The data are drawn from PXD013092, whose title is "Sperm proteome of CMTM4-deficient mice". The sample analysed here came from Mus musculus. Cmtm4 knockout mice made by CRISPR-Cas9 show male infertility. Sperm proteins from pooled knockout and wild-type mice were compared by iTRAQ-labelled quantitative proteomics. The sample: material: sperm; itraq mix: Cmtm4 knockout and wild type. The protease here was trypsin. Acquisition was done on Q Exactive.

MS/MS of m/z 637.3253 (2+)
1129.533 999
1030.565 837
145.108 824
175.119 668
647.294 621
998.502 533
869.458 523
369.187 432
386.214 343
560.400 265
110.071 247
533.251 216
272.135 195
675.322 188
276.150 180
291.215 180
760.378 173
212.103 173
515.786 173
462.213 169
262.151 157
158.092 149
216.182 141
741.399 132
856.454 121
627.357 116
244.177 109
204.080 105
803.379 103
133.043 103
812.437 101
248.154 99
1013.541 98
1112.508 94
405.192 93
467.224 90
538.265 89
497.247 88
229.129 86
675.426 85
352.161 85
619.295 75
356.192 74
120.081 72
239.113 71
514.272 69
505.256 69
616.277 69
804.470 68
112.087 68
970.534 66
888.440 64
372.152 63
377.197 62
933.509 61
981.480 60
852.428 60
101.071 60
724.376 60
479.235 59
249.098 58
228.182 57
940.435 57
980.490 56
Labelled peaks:
y1	175.119
y3	386.214
y4	514.272
y5	627.357
y6	741.399
y7	812.437
y8	869.458
y9	998.502
b1	276.150
b2	405.192
b3	462.213
b4	533.251
b5	647.294
b6	760.378
b7	888.440
y1-NH3	158.092
y2-NH3	272.135
y3-NH3	369.187
y4-NH3	497.247
y6-NH3	724.376
y8-NH3	852.428
y9-H2O	980.490
y9-NH3	981.480
a1	248.154
a2	377.197
a4	505.256
a5	619.295
PN internal	212.103
NIQ internal	356.192
EGAN internal	372.152
immonium Q	101.071
immonium R-NH3	112.087
whole tag	145.108
Proposed peptides:
- [+144.1021]-MEGANIQPNR	0.99
Modifications: an iTRAQ 4-plex tag on the N-terminus; Chemical formula: C49[13C]3H88N17[15N]O17S; Precursor mass error: -0.5 ppm; Share of listed intensity explained: 57%; Protein match: Leucine-rich PPR motif-containing protein, mitochondrial (Lrpprc, Q6PB66); Protein positions: 187-196; Measured neutral mass: 1272.636 Da